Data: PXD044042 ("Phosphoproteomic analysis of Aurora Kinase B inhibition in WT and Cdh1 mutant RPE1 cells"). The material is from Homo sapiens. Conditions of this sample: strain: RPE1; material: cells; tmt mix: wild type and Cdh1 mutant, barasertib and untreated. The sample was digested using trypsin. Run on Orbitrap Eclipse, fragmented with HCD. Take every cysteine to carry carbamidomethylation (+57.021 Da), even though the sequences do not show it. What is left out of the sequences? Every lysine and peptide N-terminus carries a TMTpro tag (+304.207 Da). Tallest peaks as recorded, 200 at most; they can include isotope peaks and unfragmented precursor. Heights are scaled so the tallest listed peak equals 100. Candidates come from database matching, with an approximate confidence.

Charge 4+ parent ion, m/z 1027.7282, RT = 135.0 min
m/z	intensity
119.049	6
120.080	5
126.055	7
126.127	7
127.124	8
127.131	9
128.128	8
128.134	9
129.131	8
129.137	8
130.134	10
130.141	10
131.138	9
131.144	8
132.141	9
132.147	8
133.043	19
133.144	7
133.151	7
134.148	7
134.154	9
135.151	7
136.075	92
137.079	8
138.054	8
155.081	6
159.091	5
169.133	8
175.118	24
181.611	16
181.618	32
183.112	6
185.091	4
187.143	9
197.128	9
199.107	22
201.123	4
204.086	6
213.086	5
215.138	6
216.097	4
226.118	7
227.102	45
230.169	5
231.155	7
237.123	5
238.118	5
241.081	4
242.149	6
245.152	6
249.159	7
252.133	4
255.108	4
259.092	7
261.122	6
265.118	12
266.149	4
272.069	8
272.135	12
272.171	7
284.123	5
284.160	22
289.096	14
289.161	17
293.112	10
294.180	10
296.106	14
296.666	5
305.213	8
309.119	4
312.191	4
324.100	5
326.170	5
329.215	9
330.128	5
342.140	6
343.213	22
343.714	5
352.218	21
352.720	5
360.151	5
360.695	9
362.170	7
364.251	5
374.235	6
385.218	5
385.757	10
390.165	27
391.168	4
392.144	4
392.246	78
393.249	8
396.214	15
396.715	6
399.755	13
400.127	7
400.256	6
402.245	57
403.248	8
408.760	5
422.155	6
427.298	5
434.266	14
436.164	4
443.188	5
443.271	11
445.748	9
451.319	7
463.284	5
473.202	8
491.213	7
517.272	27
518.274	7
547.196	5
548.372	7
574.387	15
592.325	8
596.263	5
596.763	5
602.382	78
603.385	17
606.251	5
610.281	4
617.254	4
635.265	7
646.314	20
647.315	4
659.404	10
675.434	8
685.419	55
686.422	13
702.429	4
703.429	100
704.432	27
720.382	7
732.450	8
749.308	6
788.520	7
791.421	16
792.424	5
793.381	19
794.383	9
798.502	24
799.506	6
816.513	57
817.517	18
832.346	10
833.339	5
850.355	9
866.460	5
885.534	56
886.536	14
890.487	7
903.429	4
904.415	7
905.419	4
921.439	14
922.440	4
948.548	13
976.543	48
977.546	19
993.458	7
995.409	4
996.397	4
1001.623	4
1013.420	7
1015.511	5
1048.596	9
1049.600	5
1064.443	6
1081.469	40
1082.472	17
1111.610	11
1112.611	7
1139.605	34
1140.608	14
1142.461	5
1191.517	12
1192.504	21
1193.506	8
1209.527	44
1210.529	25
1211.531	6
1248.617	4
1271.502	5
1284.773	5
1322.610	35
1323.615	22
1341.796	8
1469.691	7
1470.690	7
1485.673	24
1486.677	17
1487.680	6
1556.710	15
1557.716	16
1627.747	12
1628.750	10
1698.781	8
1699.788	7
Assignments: 175.118 is y1, 289.161 is y2, 402.245 is y3, 517.272 is y4, 646.314 is y5, 793.381 is y6, 921.439 is y7, 1081.469 is y8, 1209.527 is y9, 1322.610 is y10, 1485.673 is y11, 1556.710 is y12, 1627.747 is y13, 1698.781 is y14, 392.246 is b1, 602.382 is b3, 703.429 is b4, 816.513 is b5, 976.543 is b6, 1139.605 is b7, 272.135 is y2-NH3, 385.218 is y3-NH3, 903.429 is y7-H2O, 904.415 is y7-NH3, 1064.443 is y8-NH3, 1191.517 is y9-H2O, 1192.504 is y9-NH3, 596.263 is y9-H2O^2, 685.419 is b4-H2O, 798.502 is b5-H2O, 364.251 is a1, 574.387 is a3, 675.434 is a4, 788.520 is a5, 948.548 is a6, 1111.610 is a7, 187.143 is internal LT-CO, 197.128 is internal LT-H2O, 199.107 is internal PE-CO, 215.138 is internal LT, 216.097 is internal NT, 227.102 is internal PE, 237.123 is internal YT-CO, 241.081 is internal EE-H2O, 242.149 is internal IQ, 259.092 is internal EE, 261.122 is internal YP, 265.118 is internal YT, 289.096 is internal QC, 293.112 is internal EY, 294.180 is internal PLT-H2O, 296.106 is internal CY-CO, 312.191 is internal PLT, 324.100 is internal CY, 330.128 is internal EEA, 360.151 is internal TGSN, 390.165 is internal YPE, 392.144 is internal FED, 422.155 is internal YEE, 436.164 is internal CQF, 491.213 is internal PEYT, 635.265 is internal PEYTGS, 120.080 is imm(F), 133.043 is imm(C(cam)), 136.075 is imm(Y), 305.213 is whole tag, 126.127 is reporter, 127.124 is reporter, 127.131 is reporter, 128.128 is reporter, 128.134 is reporter, 129.131 is reporter, 129.137 is reporter, 130.134 is reporter, 130.141 is reporter, 131.138 is reporter, 131.144 is reporter, 132.141 is reporter, 132.147 is reporter, 133.144 is reporter, 133.151 is reporter, 134.148 is reporter, 134.154 is reporter, 135.151 is reporter, 137.079 is imm(Y) M+1, 391.168 is internal YPE M+1, 393.249 is b1 M+1, 403.248 is y3 M+1, 518.274 is y4 M+1, 596.763 is y9-H2O^2 M+1, 603.385 is b3 M+1, 647.315 is y5 M+1, 686.422 is b4-H2O M+1, 704.432 is b4 M+1, 794.383 is y6 M+1, 799.506 is b5-H2O M+1, 817.517 is b5 M+1, 905.419 is y7-NH3 M+1, 922.440 is y7 M+1, 977.546 is b6 M+1, 1082.472 is y8 M+1, 1112.611 is a7 M+1, 1140.608 is b7 M+1, 1193.506 is y9-NH3 M+1, 1210.529 is y9 M+1, 1211.531 is y9 M+2, 1323.615 is y10 M+1, 1486.677 is y11 M+1, 1487.680 is y11 M+2, 1557.716 is y12 M+1, 1628.750 is y13 M+1, 1699.788 is y14 M+1
Peptide: SPLTICYPEYTGSNTYEEAAAYIQCQFEDLNR
Reliability: 0.99
Other contenders: none in contention
Mods: only the fixed ones
Theoretical neutral mass: 4106.8839 Da
Mass error: -0.0 ppm
Cleavages seen: 20 of 31
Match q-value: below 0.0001
From protein: Guanine nucleotide-binding protein G(i) subunit alpha-3 (GNAI3, P08754)
Protein positions: 281-312
Order taken from the database: P2-L3, P8-E18